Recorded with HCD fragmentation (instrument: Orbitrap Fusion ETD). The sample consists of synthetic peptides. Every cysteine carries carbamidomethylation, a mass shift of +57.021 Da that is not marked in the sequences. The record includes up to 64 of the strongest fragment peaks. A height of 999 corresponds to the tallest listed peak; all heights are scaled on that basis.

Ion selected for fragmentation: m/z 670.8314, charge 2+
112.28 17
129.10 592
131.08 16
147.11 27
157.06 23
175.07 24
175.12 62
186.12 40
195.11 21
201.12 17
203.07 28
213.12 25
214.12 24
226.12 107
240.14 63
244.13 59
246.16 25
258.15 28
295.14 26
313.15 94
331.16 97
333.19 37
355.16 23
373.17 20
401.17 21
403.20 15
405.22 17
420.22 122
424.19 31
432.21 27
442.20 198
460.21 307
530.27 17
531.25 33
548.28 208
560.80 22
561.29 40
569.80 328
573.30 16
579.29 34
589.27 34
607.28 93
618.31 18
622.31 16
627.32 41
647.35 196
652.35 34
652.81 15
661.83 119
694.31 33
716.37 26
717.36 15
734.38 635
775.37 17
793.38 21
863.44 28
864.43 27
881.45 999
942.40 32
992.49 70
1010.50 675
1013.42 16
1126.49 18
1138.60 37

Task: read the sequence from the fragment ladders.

With m/z 670.8314 and charge 2+, the precursor has a neutral mass of 1339.648 Da.

y series, read from the C-terminus, starting from water plus a proton (19.018):
y1 175.12: +156.10 = R
y2 246.16: +71.04 = A
y3 333.19: +87.03 = S
y4 420.22: +87.03 = S
y5 548.28: +128.06 = Q
y6 647.35: +99.07 = V
y7 734.38: +87.03 = S
y8 881.45: +147.07 = F
y9 1010.50: +129.05 = E
y10 1138.60: +128.10 = K
From the final y ion to the whole peptide (MH+): 202.06 = a gap, perhaps D + S

b series (read from the N-terminus; start 1.007, a proton):
b2 203.07: +202.06 = a gap, perhaps A + M, or D + S
b3 331.16: +128.09 = K
b4 460.21: +129.05 = E
b5 607.28: +147.07 = F
b6 694.31: +87.03 = S
b7 793.38: +99.07 = V

The steps fix (202.06 Da)KEFSVQSSAR, where a mass stands for residues that they leave open.

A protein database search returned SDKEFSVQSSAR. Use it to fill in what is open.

SD weighs 202.059, for the gap of 202.06.
The peptide's calculated mass is 1339.637 Da.

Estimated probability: 99%
Assigned peaks: 175.12 -> y_1 | 246.16 -> y_2 | 333.19 -> y_3 | 420.22 -> y_4 | 548.28 -> y_5 | 647.35 -> y_6 | 734.38 -> y_7 | 881.45 -> y_8 | 1010.50 -> y_9 | 1138.60 -> y_10 | 569.80 -> y_10^2 | 627.32 -> y_11^2 | 203.07 -> b_2 | 331.16 -> b_3 | 460.21 -> b_4 | 607.28 -> b_5 | 694.31 -> b_6 | 793.38 -> b_7 | 403.20 -> y_4-NH3 | 530.27 -> y_5-H2O | 531.25 -> y_5-NH3 | 716.37 -> y_7-H2O | 717.36 -> y_7-NH3 | 863.44 -> y_8-H2O | 864.43 -> y_8-NH3 | 992.49 -> y_9-H2O | 560.80 -> y_10-H2O^2 | 561.29 -> y_10-NH3^2 | 618.31 -> y_11-H2O^2 | 313.15 -> b_3-H2O | 442.20 -> b_4-H2O | 589.27 -> b_5-H2O | 775.37 -> b_7-H2O | 175.07 -> a_2 | 432.21 -> a_4 | 579.29 -> a_5 | 661.83 -> p-H2O^2 | 240.14 -> internal KE-H2O | 244.13 -> internal DK | 258.15 -> internal KE | 355.16 -> internal DKE-H2O | 373.17 -> internal DKE | 405.22 -> internal KEF